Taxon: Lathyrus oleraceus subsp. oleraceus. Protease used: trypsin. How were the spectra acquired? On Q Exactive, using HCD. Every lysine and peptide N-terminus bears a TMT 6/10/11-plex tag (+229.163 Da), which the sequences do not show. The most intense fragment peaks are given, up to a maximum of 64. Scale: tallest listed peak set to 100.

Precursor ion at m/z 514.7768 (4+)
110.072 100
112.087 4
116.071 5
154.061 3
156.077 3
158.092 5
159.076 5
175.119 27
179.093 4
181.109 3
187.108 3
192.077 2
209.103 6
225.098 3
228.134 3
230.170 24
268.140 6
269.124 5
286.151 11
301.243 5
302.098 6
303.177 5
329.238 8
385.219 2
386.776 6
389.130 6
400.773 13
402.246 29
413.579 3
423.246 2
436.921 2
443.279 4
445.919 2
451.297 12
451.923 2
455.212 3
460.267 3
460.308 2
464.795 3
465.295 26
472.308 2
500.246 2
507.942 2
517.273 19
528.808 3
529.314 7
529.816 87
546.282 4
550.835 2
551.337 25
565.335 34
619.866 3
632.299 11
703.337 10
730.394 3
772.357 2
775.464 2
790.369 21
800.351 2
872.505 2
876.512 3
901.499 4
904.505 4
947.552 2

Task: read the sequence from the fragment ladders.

Neutral mass 2055.078 Da (precursor m/z 514.7768, 4+).

With water plus a proton (19.018) as the starting point, the y ladder from the C-terminus reads:
y1 175.119: +156.101 = R
y2 303.177: +128.058 = Q
y3 402.246: +99.069 = V
y4 517.273: +115.027 = D
y5 632.299: +115.026 = D
y6 703.337: +71.038 = A
y7 790.369: +87.032 = S
The whole peptide (MH+) lies 1265.72 above the last y ion, matching an unassigned stretch

b ions read from the N-terminal end; the starting point is a proton (1.007):
b1 329.238: +328.231 = V with the terminal +229.16
b2 443.279: +114.041 = N

b 443.279 plus y 790.369 differs from the neutral mass plus two protons by 823.44 = an unassigned stretch

Combined: VN<823.44>SADDVQR. These steps give only the mass of each gap.

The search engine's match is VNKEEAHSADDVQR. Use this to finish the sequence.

K(tmt)EEAH accounts for the 823.44 gap (calc. 823.439).
The whole peptide comes to 2055.075 Da, against 2055.078 measured.

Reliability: 99%
Assigned peaks: 110.072: imm(H) | 112.087: imm(R-NH3) | 158.092: y1-NH3 | 159.076: SA internal | 175.119: y1 | 181.109: AH-CO internal | 209.103: AH internal | 225.098: HS internal | 228.134: VQ internal | 230.170: whole tag | 286.151: y2-NH3 | 301.243: a1 | 302.098: ADD internal | 303.177: y2 | 329.238: b1 | 385.219: y3-NH3 | 389.130: SADD internal | 400.773: b3++ | 402.246: y3 | 443.279: b2 | 451.923: b8+++ | 455.212: y8-H2O++ | 465.295: b4++ | 472.308: NK internal | 500.246: y4-NH3 | 517.273: y4 | 529.816: b5++ | 565.335: b6++ | 632.299: y5 | 703.337: y6 | 730.394: NKEE internal | 772.357: y7-H2O | 790.369: y7